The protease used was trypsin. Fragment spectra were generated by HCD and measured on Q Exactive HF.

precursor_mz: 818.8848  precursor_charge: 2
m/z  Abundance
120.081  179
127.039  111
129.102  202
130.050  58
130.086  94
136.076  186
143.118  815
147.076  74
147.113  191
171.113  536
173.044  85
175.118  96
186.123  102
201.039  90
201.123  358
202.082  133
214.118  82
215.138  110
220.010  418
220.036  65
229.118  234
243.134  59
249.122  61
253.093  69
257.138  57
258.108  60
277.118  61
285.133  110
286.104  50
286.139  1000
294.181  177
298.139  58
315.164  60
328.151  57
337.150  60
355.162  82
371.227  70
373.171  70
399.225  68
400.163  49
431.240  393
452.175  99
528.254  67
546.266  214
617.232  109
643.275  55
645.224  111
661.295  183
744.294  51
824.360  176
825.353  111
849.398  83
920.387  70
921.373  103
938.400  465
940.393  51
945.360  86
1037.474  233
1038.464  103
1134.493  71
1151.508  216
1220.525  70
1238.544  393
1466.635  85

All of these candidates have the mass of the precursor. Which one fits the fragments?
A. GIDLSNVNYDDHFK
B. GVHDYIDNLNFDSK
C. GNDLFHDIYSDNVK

Answer: A, GIDLSNVNYDDHFK. How many b and y ions does each candidate match? 13 for A, 1 for B and 1 for C.

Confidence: 99%
Peak labels: b3 (286.139), a2 (143.118), b2 (171.113), y7 (938.400), y10 (1238.544), y3 (431.240), int. LS (201.123), int. ID (229.118), y8 (1037.474), y9 (1151.508), y4 (546.266), y1-H2O (129.102), y1 (147.113), imm Y (136.076), y5 (661.295), imm F (120.081), y2 (294.181), y6 (824.360), int. SN (202.082), int. HF (285.133), y7-NH3 (921.373), int. NV-CO (186.123), y1-NH3 (130.086), int. NV (214.118), y9-NH3 (1134.493), a4 (371.227), y10-H2O (1220.525), y7-H2O (920.387), int. DH (253.093), b4 (399.225), y4-H2O (528.254), int. LSN (315.164), int. HF-CO (257.138), int. DHF (400.163)